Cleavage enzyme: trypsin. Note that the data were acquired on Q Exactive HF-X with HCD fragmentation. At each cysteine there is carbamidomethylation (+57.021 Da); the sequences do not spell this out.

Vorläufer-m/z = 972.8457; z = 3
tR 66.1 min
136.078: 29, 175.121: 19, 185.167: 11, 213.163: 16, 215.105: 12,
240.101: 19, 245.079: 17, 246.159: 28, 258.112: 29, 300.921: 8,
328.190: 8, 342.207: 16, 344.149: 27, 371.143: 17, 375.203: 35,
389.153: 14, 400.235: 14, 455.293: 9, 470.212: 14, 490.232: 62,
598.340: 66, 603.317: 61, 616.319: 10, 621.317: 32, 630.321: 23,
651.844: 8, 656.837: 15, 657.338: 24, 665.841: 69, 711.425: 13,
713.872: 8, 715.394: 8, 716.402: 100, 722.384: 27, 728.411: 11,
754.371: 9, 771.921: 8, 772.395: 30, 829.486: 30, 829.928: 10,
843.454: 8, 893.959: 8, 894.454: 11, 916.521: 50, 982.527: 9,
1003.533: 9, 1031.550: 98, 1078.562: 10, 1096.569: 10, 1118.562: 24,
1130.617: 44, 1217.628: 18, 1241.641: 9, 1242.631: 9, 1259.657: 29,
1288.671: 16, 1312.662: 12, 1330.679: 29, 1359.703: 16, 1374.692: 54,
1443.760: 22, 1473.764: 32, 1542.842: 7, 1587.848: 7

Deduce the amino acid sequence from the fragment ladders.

In neutral form, the 3+ precursor at m/z 972.8457 has a mass of 2915.515 Da.

y ions: C-terminus first, starting mass water plus a proton (19.018):
y1 175.121: +156.103 = R
y2 246.159: +71.038 = A
y3 375.203: +129.044 = E
y4 490.232: +115.029 = D
y5 603.317: +113.085 = L/I
y6 716.402: +113.085 = L/I
y7 829.486: +113.084 = L/I
y8 916.521: +87.035 = S
y9 1031.550: +115.029 = D
y10 1130.617: +99.067 = V
y11 1259.657: +129.040 = E
y12 1374.692: +115.035 = D
y13 1473.764: +99.072 = V
End of the y ladder to MH+: 1442.76 = a gap, not read here

b fragments, read from the N-terminus, starting with one proton (1.007):
b2 258.112: +257.105 = possibly A + W, or E + Q
b3 389.153: +131.041 = M
b? 982.527: +593.374 = a gap, not read here
b? 1096.569: +114.042 = N
b? 1330.679: +234.110 = possibly A + Y, or F + S, or H + P
b? 1443.760: +113.081 = L/I
b? 1542.842: +99.082 = V

Reading, N- to C-terminus: (257.105 Da)M(593.374 Da)N(234.110 Da)LVDEVDSLLLDEAR (unresolved stretches are given as masses). Mass does not tell L from I, so L stands for either.

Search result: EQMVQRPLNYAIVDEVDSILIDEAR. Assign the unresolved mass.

The gap of 257.105 is EQ, calculated 257.101.
The gap of 593.374 is VQRPL, calculated 593.365.
The gap of 234.110 is YA, calculated 234.100.
Calculated mass 2915.470 Da; observed 2915.515 Da.

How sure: 0.99
Fragment matches:
immonium Y: 136.078
y1: 175.121
int. VD: 215.105
b2-H2O: 240.101
int. DE: 245.079
y2: 246.159
b2: 258.112
int. IVD: 328.190
int. VDE: 344.149
b3-H2O: 371.143
y3: 375.203
b3: 389.153
b4-H2O: 470.212
y4: 490.232
y5: 603.317
b10-H2O^2: 621.317
b10^2: 630.321
b11-H2O^2: 656.837
b11^2: 665.841
b12-NH3^2: 713.872
y6: 716.402
b12^2: 722.384
b6-H2O: 754.371
b13^2: 771.921
y7: 829.486
b15^2: 893.959
b15^2 13C: 894.454
y8: 916.521
b8: 982.527
y9: 1031.550
b9-H2O: 1078.562
b9: 1096.569
y10: 1130.617
y11-NH3: 1242.631
y11: 1259.657
b11-H2O: 1312.662
b11: 1330.679
y12: 1374.692
b12: 1443.760
y13: 1473.764
b13: 1542.842
Looks chimeric with: VLELMAAVDEYIPTPQR [z=2] - b2 213.163, b3 342.207, y3 400.235, b4 455.293, y5 598.340, y6 711.425, b7 728.411, y8 1003.533, y9 1118.562, y10 1217.628, y11 1288.671, y12 1359.703